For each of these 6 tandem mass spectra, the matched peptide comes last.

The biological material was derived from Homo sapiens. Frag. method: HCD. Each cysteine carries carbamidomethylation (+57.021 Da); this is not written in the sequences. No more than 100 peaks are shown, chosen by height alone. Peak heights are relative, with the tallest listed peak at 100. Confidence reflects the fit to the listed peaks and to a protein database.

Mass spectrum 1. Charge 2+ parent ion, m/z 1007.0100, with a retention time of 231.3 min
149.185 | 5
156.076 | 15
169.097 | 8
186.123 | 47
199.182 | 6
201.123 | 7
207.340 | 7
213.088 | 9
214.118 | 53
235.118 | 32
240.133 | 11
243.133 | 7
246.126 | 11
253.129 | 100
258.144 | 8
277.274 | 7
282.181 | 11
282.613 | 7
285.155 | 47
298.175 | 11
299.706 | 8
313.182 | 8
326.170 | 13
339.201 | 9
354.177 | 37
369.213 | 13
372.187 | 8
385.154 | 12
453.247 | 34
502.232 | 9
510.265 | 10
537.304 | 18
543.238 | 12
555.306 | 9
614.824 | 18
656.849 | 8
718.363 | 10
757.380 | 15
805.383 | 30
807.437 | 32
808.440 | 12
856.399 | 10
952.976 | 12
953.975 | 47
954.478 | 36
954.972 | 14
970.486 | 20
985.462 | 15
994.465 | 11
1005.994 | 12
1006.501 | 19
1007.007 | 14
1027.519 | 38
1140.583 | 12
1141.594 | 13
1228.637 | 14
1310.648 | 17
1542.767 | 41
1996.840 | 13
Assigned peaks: 253.129 (y2), 214.118 (b2), 186.123 (a2), 285.155 (b3), 1542.767 (y14), 1027.519 (y10), 354.177 (b4-H2O), 453.247 (b5-H2O), 807.437 (y8), 235.118 (y2-H2O), 156.076 (y1), 1007.007 (precursor^2), 369.213 (internal-PTVA), 808.440 (y8 isotope), 240.133 (internal-VAS-H2O), 298.175 (internal-PTV), 510.265 (y5), 502.232 (internal-VCLQ(deam)), 372.187 (b4), 258.144 (internal-VAS), 243.133 (internal-LQ(deam)), 201.123 (internal-TV)
Candidate sequences:
1. NVASVCLQ(deam)IGYPTVASVPH | 99%
Molecular formula: C89H141N23O28S
Monoisotopic mass: 2012.0037 Da

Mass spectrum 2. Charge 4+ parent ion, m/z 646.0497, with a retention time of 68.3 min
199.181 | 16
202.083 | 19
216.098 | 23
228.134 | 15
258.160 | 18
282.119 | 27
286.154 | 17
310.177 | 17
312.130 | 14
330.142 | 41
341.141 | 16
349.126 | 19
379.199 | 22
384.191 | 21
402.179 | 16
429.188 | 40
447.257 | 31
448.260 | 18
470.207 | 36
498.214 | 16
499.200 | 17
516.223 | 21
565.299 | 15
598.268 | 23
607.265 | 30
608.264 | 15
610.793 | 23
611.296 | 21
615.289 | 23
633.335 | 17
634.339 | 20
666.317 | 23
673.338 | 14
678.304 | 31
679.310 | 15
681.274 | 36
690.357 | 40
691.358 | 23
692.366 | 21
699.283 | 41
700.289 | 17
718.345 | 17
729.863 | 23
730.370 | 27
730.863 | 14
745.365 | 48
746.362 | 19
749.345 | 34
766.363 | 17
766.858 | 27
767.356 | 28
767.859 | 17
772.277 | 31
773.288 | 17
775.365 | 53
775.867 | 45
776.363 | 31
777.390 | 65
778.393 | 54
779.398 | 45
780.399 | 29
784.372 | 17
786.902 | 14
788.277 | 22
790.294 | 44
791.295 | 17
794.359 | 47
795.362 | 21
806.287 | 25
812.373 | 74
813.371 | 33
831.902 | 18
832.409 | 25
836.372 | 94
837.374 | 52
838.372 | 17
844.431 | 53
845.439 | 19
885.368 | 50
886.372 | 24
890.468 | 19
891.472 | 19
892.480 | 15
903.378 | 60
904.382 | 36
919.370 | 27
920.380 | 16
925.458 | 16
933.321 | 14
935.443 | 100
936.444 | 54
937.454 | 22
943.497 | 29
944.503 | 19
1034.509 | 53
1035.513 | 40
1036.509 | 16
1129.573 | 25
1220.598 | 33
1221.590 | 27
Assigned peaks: 935.443 (y8), 836.372 (y7), 903.378 (b9), 936.444 (y8 isotope), 1034.509 (y9), 837.374 (y7 isotope), 885.368 (b9-H2O), 790.294 (b8), 1035.513 (y9 isotope), 429.188 (b4), 470.207 (y3), 904.382 (b9 isotope), 749.345 (y6), 1220.598 (y10), 678.304 (y5), 772.277 (b8-H2O), 607.265 (y4), 282.119 (b3), 886.372 (b9-H2O isotope), 610.793 (y10^2), 666.317 (y11-NH3^2), 937.454 (y8 2nd isotope), 611.296 (y10^2 isotope), 202.083 (internal-GGS), 791.295 (b8 isotope), 838.372 (y7 2nd isotope), 310.177 (y2), 1036.509 (y9 2nd isotope), 679.310 (y5 isotope), 608.264 (y4 isotope)
Candidate sequences:
1. GSHFCGGSLISEQWVVSAAHCYK at M+1 | 90%
Molecular formula: C113H166N32O34S2
Monoisotopic mass: 2579.1686 Da

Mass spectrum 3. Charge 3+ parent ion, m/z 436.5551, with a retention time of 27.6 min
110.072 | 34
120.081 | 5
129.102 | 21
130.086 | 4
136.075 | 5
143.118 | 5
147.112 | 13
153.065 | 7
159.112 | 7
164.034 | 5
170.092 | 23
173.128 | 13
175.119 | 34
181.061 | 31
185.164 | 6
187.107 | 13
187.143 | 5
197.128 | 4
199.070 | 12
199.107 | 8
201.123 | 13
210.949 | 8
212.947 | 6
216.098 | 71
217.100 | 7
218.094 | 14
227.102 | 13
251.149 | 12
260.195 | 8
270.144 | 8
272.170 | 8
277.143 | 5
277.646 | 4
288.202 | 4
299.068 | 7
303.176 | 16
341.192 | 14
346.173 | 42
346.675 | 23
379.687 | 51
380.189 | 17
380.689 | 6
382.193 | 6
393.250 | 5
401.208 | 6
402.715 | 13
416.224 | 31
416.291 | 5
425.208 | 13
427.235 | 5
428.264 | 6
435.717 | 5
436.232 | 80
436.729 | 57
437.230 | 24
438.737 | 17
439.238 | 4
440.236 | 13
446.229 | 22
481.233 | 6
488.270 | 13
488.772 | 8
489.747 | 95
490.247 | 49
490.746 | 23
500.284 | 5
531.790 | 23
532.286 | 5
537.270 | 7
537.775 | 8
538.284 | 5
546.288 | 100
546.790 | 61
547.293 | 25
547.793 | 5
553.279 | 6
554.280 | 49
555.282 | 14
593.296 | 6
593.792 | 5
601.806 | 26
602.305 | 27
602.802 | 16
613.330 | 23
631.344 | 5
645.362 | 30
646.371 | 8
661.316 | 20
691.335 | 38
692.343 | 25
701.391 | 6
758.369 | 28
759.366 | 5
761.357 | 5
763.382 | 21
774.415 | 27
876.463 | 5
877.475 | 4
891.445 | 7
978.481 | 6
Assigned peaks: 546.288 (y9^2), 489.747 (y8^2), 216.098 (b2), 546.790 (y9^2 isotope), 554.280 (y4), 490.247 (y8^2 isotope), 346.173 (y5^2), 691.335 (y5), 175.119 (y1), 110.072 (immonium H), 602.305 (y10-NH3^2 isotope), 601.806 (y10-NH3^2), 547.293 (y9^2 2nd isotope), 692.343 (y5 isotope), 490.746 (y8^2 2nd isotope), 346.675 (y5^2 isotope), 446.229 (y7^2), 602.802 (y10-NH3^2 2nd isotope), 303.176 (y2), 555.282 (y4 isotope), 201.123 (internal-IS), 425.208 (b8-H2O^2), 173.128 (internal-IS-CO), 440.236 (y3), 402.715 (y6^2), 251.149 (internal-LH), 199.070 (b2-NH3), 537.775 (y9-NH3^2), 217.100 (b2 isotope), 891.445 (y7), 978.481 (y8), 481.233 (y8-NH3^2), 547.793 (y9^2 3rd isotope)
Candidate sequences:
1. SQISSLHNHQR at M+1 | 90%
Molecular formula: C53H87N21O18
Monoisotopic mass: 1305.6538 Da

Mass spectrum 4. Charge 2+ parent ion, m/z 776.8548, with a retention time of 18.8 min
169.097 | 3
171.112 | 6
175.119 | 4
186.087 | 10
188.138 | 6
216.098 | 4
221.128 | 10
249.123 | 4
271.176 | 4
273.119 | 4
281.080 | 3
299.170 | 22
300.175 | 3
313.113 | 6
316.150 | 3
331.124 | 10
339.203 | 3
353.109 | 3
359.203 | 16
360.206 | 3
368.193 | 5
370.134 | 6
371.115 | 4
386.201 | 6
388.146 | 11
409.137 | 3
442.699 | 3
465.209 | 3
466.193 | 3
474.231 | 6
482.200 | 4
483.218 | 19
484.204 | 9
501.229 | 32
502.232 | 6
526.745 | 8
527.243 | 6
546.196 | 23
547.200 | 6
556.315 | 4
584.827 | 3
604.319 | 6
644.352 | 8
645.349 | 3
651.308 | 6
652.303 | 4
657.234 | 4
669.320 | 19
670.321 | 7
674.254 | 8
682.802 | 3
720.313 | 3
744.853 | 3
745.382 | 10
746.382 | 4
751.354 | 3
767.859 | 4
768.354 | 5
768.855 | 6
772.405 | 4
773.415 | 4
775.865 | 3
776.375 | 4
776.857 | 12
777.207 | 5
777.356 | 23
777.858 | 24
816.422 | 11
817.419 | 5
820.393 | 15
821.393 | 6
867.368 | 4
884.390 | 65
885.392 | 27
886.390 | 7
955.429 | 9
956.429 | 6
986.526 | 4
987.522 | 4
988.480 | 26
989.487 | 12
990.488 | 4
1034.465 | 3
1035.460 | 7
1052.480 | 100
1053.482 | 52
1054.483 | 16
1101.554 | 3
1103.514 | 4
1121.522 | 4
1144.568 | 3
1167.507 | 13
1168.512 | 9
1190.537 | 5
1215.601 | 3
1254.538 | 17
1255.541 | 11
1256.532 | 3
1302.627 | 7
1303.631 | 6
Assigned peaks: 1052.480 (y9), 884.390 (y7), 1053.482 (y9 isotope), 501.229 (b5), 885.392 (y7 isotope), 988.480 (y9-CH4SO), 546.196 (y4), 299.170 (b3), 669.320 (b7), 483.218 (b5-H2O), 1254.538 (y11), 1054.483 (y9 2nd isotope), 820.393 (y7-CH4SO), 1167.507 (y10), 989.487 (y9-CH4SO isotope), 776.857 (precursor^2), 1255.541 (y11 isotope), 388.146 (internal-GQSD), 186.087 (internal-GQ), 331.124 (internal-QSD), 484.204 (b5-NH3), 1168.512 (y10 isotope), 955.429 (y8), 674.254 (y5), 644.352 (internal-PAPLQH), 526.745 (y9^2), 670.321 (b7 isotope), 886.390 (y7 2nd isotope), 1035.460 (y9-NH3), 171.112 (b2), 821.393 (y7-CH4SO isotope), 502.232 (b5 isotope), 547.200 (y4 isotope), 386.201 (b4), 651.308 (b7-H2O), 956.429 (y8 isotope), 313.113 (internal-QSD-H2O), 527.243 (y9^2 isotope), 604.319 (internal-PLQHQ), 1190.537 (y11-CH4SO), 368.193 (b4-H2O), 482.200 (y4-CH4SO), 216.098 (internal-QS), 273.119 (internal-GQS), 1103.514 (y10-CH4SO), 657.234 (y5-NH3), 990.488 (y9-CH4SO 2nd isotope), 271.176 (a3), 867.368 (y7-NH3), 300.175 (b3 isotope), 409.137 (y3), 744.853 (precursor-CH4SO^2), 751.354 (internal-PLQHQM(ox)), 682.802 (y12-H2O^2), 339.203 (internal-PLQ), 1034.465 (y9-H2O), 281.080 (y2), 645.349 (internal-PAPLQH isotope), 442.699 (y7^2), 720.313 (y13^2), 169.097 (internal-PA), 1144.568 (b11)
Candidate sequences:
1. LGQSDPAPLQHQM(ox)D | 99%
Molecular formula: C64H101N19O24S
Monoisotopic mass: 1551.6988 Da

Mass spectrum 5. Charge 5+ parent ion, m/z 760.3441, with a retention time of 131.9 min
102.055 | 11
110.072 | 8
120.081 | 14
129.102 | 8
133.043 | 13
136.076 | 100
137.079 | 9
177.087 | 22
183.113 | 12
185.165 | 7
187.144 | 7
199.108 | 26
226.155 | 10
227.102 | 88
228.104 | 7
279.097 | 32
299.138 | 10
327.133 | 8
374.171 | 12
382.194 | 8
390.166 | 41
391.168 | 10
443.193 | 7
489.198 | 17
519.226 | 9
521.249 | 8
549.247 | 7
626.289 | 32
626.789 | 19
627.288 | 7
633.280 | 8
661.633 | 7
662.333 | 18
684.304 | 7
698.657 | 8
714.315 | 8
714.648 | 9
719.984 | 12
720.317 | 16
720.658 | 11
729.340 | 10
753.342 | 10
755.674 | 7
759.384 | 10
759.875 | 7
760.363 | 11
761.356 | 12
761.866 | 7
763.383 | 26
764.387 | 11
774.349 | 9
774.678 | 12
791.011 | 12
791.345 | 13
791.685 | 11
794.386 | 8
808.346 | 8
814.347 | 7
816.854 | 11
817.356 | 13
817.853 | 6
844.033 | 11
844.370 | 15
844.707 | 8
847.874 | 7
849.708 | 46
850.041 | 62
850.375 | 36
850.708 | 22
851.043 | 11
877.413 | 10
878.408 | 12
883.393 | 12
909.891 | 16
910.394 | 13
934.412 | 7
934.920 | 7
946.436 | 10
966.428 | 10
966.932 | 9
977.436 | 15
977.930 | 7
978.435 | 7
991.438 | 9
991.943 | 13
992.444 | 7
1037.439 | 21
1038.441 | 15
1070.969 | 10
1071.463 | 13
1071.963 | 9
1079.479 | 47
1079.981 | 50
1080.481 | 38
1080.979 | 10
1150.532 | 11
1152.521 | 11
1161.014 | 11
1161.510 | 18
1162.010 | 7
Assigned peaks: 136.076 (immonium Y), 227.102 (internal-PE), 850.041 (y22^3 isotope), 1079.981 (y19^2 isotope), 1079.479 (y19^2), 849.708 (y22^3), 390.166 (internal-PEY), 1080.481 (y19^2 2nd isotope), 850.375 (y22^3 2nd isotope), 626.289 (b10^2), 279.097 (internal-YD), 763.383 (internal-PKYCLT), 199.108 (internal-TP), 850.708 (y22^3 3rd isotope), 177.087 (y2), 1037.439 (b8), 626.789 (b10^2 isotope), 1161.510 (y20^2 isotope), 662.333 (internal-PKYCL), 489.198 (b4), 909.891 (y16^2), 720.317 (y19^3 isotope), 1038.441 (b8 isotope), 977.436 (b25^3), 910.394 (y16^2 isotope), 1071.463 (y19-NH3^2 isotope), 817.356 (y21^3), 133.043 (immonium C(cam)), 883.393 (y23^3), 374.171 (b3), 183.113 (a2), 774.678 (y20^3 isotope), 719.984 (y19^3), 1161.014 (y20^2), 1150.532 (b9), 816.854 (y14^2), 764.387 (internal-PKYCLT isotope), 102.055 (immonium E), 720.658 (y19^3 2nd isotope), 299.138 (internal-YY-CO), 877.413 (b7), 1070.969 (y19-NH3^2), 1080.979 (y19^2 3rd isotope), 966.428 (y17^2), 226.155 (internal-PK), 391.168 (internal-PEY isotope), 774.349 (y20^3), 1071.963 (y19-NH3^2 2nd isotope), 966.932 (y17^2 isotope), 519.226 (b8^2), 137.079 (immonium Y isotope), 327.133 (internal-YY), 808.346 (y14-NH3^2), 110.072 (immonium H), 627.288 (b10^2 2nd isotope), 443.193 (y11^3), 1162.010 (y20^2 2nd isotope), 228.104 (internal-PE isotope), 549.247 (internal-PKYC)
Candidate sequences:
1. (pyro)-QVYDPKYCLTPEYPELGEPAHNHHAHNYYNSA | 90%
Molecular formula: C171H233N45O53S
Monoisotopic mass: 3796.6641 Da

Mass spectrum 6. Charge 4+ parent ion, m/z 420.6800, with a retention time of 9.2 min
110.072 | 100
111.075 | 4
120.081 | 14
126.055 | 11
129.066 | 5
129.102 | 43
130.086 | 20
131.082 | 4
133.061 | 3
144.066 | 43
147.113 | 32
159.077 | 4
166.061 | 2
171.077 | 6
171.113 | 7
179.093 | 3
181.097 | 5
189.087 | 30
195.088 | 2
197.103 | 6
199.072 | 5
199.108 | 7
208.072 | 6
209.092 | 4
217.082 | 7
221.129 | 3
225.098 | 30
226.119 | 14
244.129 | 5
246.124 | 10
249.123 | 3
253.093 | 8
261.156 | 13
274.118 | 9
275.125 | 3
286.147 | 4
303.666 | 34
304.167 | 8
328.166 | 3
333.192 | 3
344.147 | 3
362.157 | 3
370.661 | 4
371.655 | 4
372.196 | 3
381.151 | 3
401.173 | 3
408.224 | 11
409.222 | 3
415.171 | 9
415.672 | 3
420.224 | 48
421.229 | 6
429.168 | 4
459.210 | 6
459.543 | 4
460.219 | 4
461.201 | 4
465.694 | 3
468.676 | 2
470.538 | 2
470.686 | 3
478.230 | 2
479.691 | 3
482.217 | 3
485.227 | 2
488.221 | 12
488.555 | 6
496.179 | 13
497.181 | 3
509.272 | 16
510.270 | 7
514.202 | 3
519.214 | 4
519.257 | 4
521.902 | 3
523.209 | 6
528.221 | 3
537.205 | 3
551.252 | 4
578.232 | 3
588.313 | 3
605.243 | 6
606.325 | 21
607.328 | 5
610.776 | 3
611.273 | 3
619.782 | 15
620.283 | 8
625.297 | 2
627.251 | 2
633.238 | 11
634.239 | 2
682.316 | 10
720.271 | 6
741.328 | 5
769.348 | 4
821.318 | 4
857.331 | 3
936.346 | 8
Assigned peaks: 110.072 (immonium H), 129.102 (y1-H2O), 303.666 (y5^2), 147.113 (y1), 189.087 (a2), 225.098 (internal-SH), 606.325 (y5), 130.086 (y1-NH3), 509.272 (y4), 619.782 (y10^2), 120.081 (immonium F), 261.156 (y2), 496.179 (internal-HDQD), 488.221 (y12^3), 408.224 (y3), 253.093 (internal-HD), 620.283 (y10^2 isotope), 304.167 (y5^2 isotope), 936.346 (b8), 199.108 (internal-PT), 171.113 (internal-PT-CO), 217.082 (b2), 488.555 (y12^3 isotope), 459.210 (y11^3), 197.103 (internal-SH-CO), 244.129 (y2-NH3), 607.328 (y5 isotope), 199.072 (b2-H2O), 181.097 (internal-PT-H2O), 460.219 (internal-PTFN), 131.082 (y2^2), 111.075 (immonium H isotope), 459.543 (y11^3 isotope), 821.318 (b7), 551.252 (y9^2), 221.129 (internal-TF-CO), 610.776 (y10-H2O^2), 611.273 (y10-H2O^2 isotope), 521.902 (y13^3), 344.147 (internal-SHH-H2O), 381.151 (internal-HDQ), 362.157 (internal-SHH), 275.125 (internal-HH), 497.181 (internal-HDQD isotope), 578.232 (b5), 249.123 (internal-TF), 588.313 (y5-H2O), 537.205 (b9^2), 372.196 (y6^2), 627.251 (b11-H2O^2), 468.676 (b8^2), 485.227 (y8-NH3^2)
Candidate sequences:
1. DTSHHDQDHPTFNK at M+1 | 90%
Molecular formula: C70H99N23O26
Monoisotopic mass: 1677.7132 Da